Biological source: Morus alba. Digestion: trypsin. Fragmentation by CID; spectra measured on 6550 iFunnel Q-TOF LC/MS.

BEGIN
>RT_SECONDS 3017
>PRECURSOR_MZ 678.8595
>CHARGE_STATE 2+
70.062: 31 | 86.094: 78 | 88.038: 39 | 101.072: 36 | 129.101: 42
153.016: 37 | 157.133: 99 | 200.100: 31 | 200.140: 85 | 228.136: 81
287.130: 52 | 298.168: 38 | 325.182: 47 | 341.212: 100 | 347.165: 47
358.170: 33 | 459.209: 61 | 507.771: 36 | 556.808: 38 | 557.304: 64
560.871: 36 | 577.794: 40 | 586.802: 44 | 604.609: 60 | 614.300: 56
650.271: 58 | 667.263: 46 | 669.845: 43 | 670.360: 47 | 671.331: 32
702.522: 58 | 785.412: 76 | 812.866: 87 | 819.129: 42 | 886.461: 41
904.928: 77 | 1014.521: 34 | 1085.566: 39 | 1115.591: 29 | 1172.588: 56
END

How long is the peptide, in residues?
The peptide is 13 residues long.

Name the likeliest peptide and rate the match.
AISAQTPDILGDR [99%]

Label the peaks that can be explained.
70.062 immonium P, 86.094 immonium L/I, 101.072 immonium Q, 157.133 a2, 325.182 b4-H2O, 347.165 y3, 507.771 y9++, 577.794 y11-H2O++, 586.802 y11++, 669.845 precursor-H2O++, 670.360 y6-H2O, 671.331 y6-NH3, 785.412 y7, 886.461 y8, 1014.521 y9, 1085.566 y10, 1172.588 y11

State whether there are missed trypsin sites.
No.

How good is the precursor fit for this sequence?
Taking 678.8595 as the calculated m/z, the error equals 0.0 ppm.